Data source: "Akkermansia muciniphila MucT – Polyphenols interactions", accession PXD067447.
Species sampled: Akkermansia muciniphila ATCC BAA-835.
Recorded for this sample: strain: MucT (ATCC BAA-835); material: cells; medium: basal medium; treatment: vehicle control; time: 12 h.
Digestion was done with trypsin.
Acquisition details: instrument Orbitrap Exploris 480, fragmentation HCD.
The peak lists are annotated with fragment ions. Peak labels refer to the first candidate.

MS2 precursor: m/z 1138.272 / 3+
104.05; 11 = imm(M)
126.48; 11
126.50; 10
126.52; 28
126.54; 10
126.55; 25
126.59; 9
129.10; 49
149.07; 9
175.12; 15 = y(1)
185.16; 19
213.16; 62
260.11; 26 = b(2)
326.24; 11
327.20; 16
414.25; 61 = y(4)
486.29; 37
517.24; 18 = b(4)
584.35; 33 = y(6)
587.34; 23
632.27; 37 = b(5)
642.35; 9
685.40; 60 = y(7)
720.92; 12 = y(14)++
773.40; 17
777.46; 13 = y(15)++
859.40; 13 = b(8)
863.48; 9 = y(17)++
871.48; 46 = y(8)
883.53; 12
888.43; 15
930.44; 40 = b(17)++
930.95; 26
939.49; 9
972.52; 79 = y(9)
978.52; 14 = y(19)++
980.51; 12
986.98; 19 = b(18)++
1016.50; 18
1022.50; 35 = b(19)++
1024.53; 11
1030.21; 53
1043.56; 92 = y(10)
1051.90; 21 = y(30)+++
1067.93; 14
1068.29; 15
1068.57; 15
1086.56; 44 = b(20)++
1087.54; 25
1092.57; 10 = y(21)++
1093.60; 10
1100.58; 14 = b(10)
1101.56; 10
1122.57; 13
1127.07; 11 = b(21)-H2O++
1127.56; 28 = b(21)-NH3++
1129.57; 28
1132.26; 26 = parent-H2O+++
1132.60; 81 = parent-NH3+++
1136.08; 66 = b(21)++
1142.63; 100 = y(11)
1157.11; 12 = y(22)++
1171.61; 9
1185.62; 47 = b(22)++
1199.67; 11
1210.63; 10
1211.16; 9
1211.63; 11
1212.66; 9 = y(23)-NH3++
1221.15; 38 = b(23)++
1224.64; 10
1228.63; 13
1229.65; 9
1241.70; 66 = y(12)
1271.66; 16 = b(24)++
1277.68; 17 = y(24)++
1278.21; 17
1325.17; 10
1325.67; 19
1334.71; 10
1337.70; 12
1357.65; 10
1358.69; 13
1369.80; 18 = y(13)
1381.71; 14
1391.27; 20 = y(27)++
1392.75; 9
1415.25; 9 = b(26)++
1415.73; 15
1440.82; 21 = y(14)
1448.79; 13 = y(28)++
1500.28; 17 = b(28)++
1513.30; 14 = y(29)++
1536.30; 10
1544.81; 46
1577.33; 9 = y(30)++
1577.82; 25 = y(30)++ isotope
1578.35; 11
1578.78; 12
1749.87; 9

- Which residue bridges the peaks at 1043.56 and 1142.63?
  A gap of 99.07 fits valine (V), residue mass 99.07.

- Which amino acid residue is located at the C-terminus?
  Arginine, symbol R.

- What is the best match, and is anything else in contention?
  - MQKEDGGLLKEEVTEGDIAKVVATWTGIPAAR: confident, 99%
Probably co-isolated: VLIPTKLSDVAANTLKTAGYEVIQDADTPLEK, 3+, precursor 1138.62. Ions: 213.16 -> b(2); 326.24 -> b(3); 486.29 -> y(4); 587.34 -> y(5); 773.40 -> y(7); 888.43 -> y(8); 1129.57 -> y(10)